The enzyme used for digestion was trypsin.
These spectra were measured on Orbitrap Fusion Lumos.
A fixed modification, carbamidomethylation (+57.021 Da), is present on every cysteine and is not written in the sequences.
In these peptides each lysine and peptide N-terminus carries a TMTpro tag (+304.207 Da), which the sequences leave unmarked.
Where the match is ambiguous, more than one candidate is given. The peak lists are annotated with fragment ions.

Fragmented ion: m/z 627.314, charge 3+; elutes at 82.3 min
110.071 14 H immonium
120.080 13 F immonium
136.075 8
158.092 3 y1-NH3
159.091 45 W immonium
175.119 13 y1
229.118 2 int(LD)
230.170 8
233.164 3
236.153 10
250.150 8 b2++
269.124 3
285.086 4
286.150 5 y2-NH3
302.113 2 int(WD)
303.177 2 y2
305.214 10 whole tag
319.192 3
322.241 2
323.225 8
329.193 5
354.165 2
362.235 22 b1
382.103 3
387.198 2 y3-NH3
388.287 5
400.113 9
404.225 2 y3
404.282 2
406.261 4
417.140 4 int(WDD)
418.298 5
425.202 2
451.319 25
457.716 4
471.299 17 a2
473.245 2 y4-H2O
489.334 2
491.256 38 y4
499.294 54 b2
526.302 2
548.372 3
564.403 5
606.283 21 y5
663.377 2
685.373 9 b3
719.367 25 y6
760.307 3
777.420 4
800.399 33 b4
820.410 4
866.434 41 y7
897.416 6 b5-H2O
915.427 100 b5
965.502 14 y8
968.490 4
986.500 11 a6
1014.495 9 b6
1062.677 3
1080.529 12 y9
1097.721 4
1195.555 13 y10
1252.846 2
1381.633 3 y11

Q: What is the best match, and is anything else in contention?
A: GHWDDVFLDSTQR [0.99]

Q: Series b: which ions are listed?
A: b1, b2, b3, b4, b5 and b6.

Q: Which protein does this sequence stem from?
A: RNA polymerase II-associated protein 3 (Rpap3, Q9D706), residues 403 to 415.

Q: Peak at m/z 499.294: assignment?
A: m/z 499.294 corresponds to b2, i.e. the first 2 residues (GH), charge 1+.

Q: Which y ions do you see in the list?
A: y1, y2, y3, y4, y5, y6, y7, y8, y9, y10 and y11.